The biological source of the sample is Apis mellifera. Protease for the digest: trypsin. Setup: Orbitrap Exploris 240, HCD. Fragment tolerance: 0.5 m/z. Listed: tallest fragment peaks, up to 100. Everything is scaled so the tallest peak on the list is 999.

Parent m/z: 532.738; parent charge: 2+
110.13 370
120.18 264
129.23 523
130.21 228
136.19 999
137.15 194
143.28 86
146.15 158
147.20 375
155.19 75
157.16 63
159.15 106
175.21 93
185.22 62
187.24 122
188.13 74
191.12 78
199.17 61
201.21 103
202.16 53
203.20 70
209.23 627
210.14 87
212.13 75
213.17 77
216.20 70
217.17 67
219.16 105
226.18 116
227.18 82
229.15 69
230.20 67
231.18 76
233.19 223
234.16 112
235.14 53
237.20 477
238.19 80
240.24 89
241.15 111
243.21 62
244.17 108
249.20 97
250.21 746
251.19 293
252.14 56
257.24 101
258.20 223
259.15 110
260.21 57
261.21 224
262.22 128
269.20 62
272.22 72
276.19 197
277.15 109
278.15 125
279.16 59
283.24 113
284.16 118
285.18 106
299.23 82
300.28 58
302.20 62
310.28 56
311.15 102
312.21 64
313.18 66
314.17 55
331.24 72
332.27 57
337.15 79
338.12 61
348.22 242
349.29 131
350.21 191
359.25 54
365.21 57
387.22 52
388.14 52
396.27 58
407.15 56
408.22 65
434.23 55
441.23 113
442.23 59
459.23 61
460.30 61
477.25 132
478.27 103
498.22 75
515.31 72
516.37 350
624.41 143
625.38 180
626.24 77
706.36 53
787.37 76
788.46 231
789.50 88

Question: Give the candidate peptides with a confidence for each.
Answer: NYYFESNK (prob. 99%)

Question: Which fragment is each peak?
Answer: 120.18 is Imm-F, 129.23 is y1-H2O, 136.19 is Imm-Y, 147.20 is y1, 243.21 is y2-H2O, 244.17 is y2-NH3, 250.21 is a2, 261.21 is y2, 278.15 is b2, 331.24 is y3-NH3, 348.22 is y3, 441.23 is b3, 459.23 is y4-H2O, 460.30 is y4-NH3, 477.25 is y4, 624.41 is y5

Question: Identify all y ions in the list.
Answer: y1, y2, y3, y4 and y5.

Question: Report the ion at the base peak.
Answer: The annotation at m/z 136.19 is Imm-Y, which stands for the immonium ion of tyrosine.